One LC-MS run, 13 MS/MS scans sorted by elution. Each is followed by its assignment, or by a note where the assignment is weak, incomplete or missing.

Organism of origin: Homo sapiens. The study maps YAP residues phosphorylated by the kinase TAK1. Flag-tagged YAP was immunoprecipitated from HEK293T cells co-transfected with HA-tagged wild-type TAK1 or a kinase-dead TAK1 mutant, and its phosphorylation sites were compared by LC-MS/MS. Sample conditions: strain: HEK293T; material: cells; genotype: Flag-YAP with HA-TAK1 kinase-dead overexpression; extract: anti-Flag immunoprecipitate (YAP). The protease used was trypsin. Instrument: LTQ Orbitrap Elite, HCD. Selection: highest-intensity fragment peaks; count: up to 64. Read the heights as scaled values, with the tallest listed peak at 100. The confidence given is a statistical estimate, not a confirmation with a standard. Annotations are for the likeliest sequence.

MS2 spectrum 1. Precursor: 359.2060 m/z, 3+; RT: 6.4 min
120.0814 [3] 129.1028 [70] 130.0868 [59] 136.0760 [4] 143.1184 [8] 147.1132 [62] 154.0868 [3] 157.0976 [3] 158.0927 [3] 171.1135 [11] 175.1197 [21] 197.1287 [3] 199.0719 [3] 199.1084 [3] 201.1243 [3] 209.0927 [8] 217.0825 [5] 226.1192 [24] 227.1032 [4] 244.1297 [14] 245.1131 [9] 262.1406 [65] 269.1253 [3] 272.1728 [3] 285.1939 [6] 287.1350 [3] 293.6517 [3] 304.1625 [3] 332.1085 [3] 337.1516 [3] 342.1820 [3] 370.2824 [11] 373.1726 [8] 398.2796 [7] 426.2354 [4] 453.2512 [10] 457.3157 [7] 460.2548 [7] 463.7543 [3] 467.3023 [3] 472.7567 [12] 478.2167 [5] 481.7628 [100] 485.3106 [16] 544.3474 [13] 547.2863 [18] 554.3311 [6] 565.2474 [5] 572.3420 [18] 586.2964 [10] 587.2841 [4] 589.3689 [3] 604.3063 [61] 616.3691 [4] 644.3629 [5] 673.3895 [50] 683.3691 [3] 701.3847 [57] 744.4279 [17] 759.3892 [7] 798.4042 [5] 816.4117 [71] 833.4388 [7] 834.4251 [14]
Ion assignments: y1 147.1132, y2 262.1406, y4 547.2863, y5 604.3063, b2 171.1135, y1-H2O 129.1028, y1-NH3 130.0868, y2-H2O 244.1297, y2-NH3 245.1131, y5-H2O 586.2964, y5-NH3 587.2841, y5-H2O 2+ 293.6517, a2 143.1184
Peptide candidates:
1) GITKAGERDK as its M+1 isotope (25%)
2) EKVSKEDLK (20%)

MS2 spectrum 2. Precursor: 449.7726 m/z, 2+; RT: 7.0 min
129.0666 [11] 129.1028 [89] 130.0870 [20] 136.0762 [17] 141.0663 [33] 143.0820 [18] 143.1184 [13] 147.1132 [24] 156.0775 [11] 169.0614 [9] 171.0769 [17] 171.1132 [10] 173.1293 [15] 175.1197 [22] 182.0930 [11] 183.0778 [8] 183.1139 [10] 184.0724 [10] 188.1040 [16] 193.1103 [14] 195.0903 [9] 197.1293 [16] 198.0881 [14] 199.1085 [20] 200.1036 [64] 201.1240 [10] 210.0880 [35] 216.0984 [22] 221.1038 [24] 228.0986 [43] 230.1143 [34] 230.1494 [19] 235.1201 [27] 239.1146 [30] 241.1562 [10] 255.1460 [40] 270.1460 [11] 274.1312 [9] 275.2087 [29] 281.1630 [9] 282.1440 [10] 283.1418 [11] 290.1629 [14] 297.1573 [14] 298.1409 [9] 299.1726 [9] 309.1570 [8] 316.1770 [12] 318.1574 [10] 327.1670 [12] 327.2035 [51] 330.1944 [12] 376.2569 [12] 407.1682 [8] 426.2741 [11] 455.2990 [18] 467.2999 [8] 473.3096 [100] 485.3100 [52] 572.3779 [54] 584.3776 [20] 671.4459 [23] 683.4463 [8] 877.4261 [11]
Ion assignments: y1 147.1132, y2 275.2087, y3 376.2569, y4 473.3096, y6 683.4463, b2 216.0984, y1-H2O 129.1028, y1-NH3 130.0870, y4-H2O 455.2990, b2-H2O 198.0881, a2 188.1040
Peptide candidates:
1) QSLPPTKK (80%)

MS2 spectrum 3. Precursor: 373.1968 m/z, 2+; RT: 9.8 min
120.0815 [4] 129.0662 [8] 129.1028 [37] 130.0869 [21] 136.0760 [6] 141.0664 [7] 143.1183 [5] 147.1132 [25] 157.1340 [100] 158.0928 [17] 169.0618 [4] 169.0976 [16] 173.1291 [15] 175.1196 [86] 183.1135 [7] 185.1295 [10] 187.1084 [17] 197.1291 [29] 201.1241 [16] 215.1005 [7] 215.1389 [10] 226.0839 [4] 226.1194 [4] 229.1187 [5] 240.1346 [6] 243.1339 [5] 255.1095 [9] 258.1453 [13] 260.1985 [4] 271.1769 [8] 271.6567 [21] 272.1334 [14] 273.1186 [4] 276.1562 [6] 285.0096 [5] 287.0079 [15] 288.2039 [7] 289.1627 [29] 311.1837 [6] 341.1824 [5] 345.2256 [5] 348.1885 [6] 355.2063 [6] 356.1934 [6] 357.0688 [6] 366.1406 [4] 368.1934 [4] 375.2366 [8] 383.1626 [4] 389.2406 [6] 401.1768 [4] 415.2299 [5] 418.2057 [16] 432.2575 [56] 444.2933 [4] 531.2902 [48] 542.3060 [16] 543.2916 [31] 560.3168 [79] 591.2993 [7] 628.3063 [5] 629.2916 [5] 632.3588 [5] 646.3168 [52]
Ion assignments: no ion series assigned
Peptide candidates: no confident match

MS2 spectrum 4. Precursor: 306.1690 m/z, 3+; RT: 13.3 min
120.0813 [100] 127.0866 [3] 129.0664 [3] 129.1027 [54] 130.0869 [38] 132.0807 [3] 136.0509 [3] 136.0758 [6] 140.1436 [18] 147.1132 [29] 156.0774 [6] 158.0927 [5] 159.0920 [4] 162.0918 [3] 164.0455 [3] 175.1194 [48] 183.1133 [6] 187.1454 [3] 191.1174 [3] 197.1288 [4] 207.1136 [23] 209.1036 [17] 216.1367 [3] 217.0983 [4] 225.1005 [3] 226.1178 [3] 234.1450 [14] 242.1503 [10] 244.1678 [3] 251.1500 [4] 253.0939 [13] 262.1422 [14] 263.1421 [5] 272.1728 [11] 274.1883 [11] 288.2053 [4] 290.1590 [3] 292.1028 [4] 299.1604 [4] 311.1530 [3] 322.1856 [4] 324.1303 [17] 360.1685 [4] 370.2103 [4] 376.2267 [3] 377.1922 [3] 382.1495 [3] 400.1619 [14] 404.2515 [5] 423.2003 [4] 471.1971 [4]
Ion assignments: no ion series assigned
Peptide candidates: unassigned

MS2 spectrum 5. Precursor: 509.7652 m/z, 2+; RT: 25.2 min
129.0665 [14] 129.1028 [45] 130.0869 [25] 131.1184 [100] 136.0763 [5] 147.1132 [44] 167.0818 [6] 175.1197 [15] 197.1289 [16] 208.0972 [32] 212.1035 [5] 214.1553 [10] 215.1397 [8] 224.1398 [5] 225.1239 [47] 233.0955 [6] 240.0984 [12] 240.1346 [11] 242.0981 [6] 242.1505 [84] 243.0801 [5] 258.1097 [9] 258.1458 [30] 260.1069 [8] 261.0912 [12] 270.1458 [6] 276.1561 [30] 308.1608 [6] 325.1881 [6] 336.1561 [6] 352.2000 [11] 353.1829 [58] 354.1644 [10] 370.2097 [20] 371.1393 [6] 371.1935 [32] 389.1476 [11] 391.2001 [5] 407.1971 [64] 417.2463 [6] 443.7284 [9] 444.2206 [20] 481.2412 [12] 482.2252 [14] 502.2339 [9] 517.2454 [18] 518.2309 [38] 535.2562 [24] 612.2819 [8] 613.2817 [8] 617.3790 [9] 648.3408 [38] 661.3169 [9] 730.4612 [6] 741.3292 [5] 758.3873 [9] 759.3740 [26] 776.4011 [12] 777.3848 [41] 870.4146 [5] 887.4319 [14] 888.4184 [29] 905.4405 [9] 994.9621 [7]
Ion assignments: y1 147.1132, y3 407.1971, y4 535.2562, y5 648.3408, y6 777.3848, y7 905.4405, b2 242.1505, b3 371.1935, y1-H2O 129.1028, y1-NH3 130.0869, y4-H2O 517.2454, y4-NH3 518.2309, y6-H2O 759.3740, y7-H2O 887.4319, y7-NH3 888.4184, y7-H2O 2+ 444.2206, b2-H2O 224.1398, b2-NH3 225.1239, b3-H2O 353.1829, b3-NH3 354.1644, a2 214.1553, internal EM-CO 233.0955, internal QE-H2O 240.0984, internal EM-H2O 243.0801, internal QE 258.1097, internal EM 261.0912, internal QEM-H2O 371.1393, internal QEM 389.1476, internal LQEM 502.2339
Peptide candidates:
1) LQELQEMK (75%)
2) LQELQMEK (20%)

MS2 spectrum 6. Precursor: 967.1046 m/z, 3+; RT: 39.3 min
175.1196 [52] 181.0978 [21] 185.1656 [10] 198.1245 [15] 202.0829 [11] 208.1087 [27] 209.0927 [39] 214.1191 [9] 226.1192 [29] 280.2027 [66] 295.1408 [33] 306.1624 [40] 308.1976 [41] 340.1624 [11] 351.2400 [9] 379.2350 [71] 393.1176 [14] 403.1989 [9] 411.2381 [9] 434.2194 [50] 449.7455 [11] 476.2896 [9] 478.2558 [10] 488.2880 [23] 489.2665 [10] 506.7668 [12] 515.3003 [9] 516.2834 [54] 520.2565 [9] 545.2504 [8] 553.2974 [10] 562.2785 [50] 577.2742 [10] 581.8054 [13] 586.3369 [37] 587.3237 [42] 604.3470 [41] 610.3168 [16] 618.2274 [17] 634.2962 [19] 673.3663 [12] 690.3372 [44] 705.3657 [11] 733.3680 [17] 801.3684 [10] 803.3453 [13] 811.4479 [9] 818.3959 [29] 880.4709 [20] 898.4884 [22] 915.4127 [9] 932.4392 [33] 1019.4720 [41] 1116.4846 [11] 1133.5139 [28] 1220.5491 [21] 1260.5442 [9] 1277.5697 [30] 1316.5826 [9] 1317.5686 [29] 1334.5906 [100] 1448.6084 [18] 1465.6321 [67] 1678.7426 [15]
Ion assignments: no ion series assigned
Peptide candidates: no reliable match

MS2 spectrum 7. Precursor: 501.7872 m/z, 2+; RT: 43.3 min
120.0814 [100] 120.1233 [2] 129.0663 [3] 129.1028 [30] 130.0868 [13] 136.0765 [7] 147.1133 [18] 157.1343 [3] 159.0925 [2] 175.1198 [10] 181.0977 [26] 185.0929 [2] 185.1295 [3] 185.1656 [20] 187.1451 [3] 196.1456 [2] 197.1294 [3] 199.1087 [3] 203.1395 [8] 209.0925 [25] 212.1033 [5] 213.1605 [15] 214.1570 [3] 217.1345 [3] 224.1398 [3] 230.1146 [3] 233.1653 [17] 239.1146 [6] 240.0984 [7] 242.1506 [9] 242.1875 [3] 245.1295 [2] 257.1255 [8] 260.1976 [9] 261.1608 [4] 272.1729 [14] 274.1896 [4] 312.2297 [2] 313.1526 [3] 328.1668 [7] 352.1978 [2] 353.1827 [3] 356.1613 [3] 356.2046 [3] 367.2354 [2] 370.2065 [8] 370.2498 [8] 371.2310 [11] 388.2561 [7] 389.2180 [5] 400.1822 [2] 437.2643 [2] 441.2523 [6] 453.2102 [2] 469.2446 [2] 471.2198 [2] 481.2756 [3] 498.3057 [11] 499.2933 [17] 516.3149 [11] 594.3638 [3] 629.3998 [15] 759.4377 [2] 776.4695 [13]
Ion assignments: y1 147.1133, y2 260.1976, y3 388.2561, y4 516.3149, y5 629.3998, y6 776.4695, y7 2+ 437.2643, y1-H2O 129.1028, y1-NH3 130.0868, y2-H2O 242.1875, y3-NH3 371.2310, y4-H2O 498.3057, y4-NH3 499.2933, y6-NH3 759.4377, b2-H2O 209.0925, b3-H2O 356.1613, b4-H2O 469.2446, a2 199.1087, internal LQ-CO 214.1570, internal PF-CO 217.1345, internal FL-CO 233.1653, internal LQ 242.1506, internal PF 245.1295, internal QQ 257.1255, internal FL 261.1608, internal LQQ 370.2065, internal FLQ 389.2180, imm(F) 120.0814
Peptide candidates:
1) EPFLQQLK (99%)
From protein: Eukaryotic translation initiation factor 3 subunit L (EIF3L, Q9Y262); Protein positions: 438-445

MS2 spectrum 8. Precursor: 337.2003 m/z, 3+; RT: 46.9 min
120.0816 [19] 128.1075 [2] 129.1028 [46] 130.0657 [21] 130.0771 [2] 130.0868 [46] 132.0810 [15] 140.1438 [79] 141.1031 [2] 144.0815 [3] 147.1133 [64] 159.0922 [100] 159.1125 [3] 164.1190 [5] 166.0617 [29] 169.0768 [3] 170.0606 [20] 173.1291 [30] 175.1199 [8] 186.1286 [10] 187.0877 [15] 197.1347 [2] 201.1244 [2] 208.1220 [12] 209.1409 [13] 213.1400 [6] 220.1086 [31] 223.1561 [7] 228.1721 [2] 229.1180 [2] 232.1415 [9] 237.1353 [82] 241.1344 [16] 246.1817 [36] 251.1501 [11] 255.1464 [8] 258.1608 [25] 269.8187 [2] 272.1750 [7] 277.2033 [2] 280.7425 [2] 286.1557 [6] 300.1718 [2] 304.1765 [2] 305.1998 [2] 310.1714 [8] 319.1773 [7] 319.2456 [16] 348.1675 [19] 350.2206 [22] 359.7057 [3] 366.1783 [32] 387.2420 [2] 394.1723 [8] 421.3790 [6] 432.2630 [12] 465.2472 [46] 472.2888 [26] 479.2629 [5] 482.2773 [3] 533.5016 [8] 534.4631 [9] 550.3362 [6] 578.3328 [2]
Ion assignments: y1 147.1133, y2 246.1817, y3 432.2630, y7 3+ 304.1765, b2 237.1353, b3 350.2206, b4 465.2472, b5 578.3328, y1-H2O 129.1028, y1-NH3 130.0868, y2-H2O 228.1721, y3-NH3 2+ 208.1220, a2 209.1409, a5 550.3362, internal LD-CO 201.1244, internal HL-CO 223.1561, internal LD 229.1180, internal HL 251.1501, internal WV-CO 258.1608, internal LW-CO 272.1750, internal WV 286.1557, internal LW 300.1718, internal HLD 366.1783, internal HLDL 479.2629, imm(W) 159.0922
Peptide candidates:
1) VHLDLWVK (90%)
From protein: Nucleolar transcription factor 1 (UBTF, P17480); Protein positions: 628-635

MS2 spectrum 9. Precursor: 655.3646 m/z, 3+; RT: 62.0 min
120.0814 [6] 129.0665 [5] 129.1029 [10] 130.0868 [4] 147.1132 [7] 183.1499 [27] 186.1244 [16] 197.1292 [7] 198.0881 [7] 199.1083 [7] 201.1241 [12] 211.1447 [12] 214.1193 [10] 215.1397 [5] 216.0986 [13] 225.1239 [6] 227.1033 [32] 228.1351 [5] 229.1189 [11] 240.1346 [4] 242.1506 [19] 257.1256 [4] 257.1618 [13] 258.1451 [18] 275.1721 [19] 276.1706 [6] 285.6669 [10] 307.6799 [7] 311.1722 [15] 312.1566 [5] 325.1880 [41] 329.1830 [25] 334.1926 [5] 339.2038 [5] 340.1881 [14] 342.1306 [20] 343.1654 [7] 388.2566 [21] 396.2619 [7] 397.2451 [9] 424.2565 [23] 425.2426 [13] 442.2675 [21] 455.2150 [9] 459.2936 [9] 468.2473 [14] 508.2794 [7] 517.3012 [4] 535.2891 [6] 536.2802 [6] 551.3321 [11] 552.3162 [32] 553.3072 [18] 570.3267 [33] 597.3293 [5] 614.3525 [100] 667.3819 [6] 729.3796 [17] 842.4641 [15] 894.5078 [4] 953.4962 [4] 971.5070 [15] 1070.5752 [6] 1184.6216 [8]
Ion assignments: no ion series assigned
Peptide candidates: unidentified

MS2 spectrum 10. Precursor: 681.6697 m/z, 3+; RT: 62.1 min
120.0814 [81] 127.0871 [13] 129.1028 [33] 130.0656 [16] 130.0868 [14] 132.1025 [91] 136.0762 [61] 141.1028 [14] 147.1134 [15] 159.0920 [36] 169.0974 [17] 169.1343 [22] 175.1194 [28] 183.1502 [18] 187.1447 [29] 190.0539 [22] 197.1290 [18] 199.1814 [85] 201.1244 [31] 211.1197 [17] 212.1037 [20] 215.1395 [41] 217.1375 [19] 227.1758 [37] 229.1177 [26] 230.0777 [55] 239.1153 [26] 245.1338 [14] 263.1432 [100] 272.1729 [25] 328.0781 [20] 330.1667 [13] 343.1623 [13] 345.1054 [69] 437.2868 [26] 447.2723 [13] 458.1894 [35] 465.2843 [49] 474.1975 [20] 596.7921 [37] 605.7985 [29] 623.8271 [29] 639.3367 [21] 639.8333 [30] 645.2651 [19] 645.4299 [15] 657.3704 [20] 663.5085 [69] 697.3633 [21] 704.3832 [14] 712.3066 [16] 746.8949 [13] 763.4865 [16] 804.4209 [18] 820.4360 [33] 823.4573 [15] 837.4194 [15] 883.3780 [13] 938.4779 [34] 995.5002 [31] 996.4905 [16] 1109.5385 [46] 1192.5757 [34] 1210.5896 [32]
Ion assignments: no ion series assigned
Peptide candidates: unknown

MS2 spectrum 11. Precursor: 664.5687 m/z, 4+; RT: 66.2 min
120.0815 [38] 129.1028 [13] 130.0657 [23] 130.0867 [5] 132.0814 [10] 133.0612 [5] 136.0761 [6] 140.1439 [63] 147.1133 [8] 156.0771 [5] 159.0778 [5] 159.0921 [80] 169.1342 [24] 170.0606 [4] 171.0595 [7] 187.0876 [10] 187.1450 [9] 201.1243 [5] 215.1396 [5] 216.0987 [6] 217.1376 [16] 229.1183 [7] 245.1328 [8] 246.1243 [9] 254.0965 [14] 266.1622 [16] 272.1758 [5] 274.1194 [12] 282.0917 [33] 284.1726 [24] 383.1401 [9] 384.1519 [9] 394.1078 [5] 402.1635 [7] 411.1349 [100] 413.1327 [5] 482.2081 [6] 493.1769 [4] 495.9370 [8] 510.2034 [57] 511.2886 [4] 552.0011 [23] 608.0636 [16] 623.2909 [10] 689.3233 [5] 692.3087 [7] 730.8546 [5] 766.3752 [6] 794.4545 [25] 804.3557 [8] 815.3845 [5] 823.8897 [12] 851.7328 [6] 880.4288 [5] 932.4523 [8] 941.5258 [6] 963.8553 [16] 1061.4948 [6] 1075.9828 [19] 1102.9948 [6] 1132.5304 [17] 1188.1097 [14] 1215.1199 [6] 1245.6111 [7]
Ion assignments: no ion series assigned
Peptide candidates: no confident match

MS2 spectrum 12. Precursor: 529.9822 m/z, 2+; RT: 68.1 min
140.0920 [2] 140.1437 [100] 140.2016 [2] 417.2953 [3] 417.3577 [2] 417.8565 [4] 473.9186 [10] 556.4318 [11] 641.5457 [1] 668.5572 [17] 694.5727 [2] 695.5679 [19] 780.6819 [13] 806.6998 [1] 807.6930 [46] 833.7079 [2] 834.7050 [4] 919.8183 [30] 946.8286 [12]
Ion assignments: no ion series assigned
Peptide candidates: no peptide assigned

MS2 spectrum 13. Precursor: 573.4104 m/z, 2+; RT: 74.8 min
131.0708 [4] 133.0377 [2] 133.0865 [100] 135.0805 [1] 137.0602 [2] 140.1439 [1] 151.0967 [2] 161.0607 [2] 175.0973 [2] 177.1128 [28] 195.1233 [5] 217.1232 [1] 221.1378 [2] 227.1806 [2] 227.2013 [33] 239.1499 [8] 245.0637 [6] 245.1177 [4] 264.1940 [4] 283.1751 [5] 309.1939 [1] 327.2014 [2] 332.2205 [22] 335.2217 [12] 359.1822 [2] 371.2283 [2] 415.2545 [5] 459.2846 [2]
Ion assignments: no ion series assigned
Peptide candidates: no reliable match